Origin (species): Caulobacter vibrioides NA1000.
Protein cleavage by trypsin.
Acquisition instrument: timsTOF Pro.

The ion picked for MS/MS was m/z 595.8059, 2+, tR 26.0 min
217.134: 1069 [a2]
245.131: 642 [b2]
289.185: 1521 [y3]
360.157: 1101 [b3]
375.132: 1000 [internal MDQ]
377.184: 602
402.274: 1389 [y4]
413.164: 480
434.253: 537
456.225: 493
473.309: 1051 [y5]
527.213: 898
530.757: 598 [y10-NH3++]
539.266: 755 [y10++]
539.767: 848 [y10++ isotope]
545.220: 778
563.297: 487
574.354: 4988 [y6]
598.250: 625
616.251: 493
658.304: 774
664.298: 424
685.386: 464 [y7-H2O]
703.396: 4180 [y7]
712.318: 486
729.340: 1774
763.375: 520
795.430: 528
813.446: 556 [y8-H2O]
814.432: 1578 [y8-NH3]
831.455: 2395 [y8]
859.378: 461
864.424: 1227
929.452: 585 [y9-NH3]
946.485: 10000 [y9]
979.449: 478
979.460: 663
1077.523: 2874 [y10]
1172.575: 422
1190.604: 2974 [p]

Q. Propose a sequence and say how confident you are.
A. LMDQETALAAK
Estimated confidence: very high, 99%